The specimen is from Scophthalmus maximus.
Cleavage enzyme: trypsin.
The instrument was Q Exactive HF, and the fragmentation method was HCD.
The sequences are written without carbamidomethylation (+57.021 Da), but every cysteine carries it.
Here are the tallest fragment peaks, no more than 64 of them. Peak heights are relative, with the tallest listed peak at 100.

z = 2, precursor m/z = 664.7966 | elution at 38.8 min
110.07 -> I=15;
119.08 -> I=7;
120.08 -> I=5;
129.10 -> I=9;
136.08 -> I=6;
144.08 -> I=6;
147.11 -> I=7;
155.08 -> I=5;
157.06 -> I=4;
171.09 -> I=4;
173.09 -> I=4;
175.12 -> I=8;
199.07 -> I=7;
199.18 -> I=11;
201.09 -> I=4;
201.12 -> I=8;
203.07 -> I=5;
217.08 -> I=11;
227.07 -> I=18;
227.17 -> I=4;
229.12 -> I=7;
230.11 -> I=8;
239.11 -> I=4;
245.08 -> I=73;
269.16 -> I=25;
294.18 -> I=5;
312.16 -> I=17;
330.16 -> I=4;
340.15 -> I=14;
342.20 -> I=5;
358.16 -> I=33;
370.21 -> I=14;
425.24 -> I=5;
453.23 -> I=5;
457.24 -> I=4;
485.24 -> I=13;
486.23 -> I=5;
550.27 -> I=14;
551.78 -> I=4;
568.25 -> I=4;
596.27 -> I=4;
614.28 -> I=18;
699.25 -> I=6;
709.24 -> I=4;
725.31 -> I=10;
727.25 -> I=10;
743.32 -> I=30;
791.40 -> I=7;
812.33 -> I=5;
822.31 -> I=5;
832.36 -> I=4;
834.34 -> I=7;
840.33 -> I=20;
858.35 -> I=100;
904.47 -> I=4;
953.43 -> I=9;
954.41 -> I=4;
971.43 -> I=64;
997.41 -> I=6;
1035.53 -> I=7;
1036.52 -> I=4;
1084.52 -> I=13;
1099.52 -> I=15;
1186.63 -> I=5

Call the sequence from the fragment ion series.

Since the precursor at m/z 664.7966 has charge 2+, its neutral mass is 1327.579 Da.

Starting from water plus a proton (19.018), the y series reads from the C-terminus:
y2 269.16: +250.14 = a gap that may be H + L/I (this step gives no order)
y3 370.21: +101.05 = T
y4 485.24: +115.03 = D
y5 614.28: +129.04 = E
y6 743.32: +129.04 = E
y7 858.35: +115.03 = D
y8 971.43: +113.08 = L/I
y9 1084.52: +113.09 = L/I
Intact peptide (MH+) less the final y ion: 244.07 = a gap that may be D + E (this step gives no order)

b series, N-terminal residue first, counted from a proton (1.007):
b2 245.08: +244.07 = a gap that may be D + E, or M(+15.99) + P (this step gives no order)
b3 358.16: +113.08 = L/I

Putting the steps together: [244.07 Da]LLDEEDT[250.14 Da]. This is not a full sequence. Read L as L or I.

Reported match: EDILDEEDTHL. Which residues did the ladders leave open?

244.07 = ED (calculated 244.070)
250.14 = HL (calculated 250.143)
Peptide mass: 1327.578 Da (calculated).

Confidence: very strong
Fragment ions:
mz,ion
269.16,y2
370.21,y3
485.24,y4
614.28,y5
743.32,y6
858.35,y7
971.43,y8
1084.52,y9
245.08,b2
358.16,b3
596.27,y5-H2O
725.31,y6-H2O
840.33,y7-H2O
953.43,y8-H2O
227.07,b2-H2O
340.15,b3-H2O
217.08,a2
330.16,a3
199.18,int IL-CO
201.12,int DI-CO
227.17,int IL
229.12,int DI
239.11,int TH
342.20,int DIL
110.07,imm H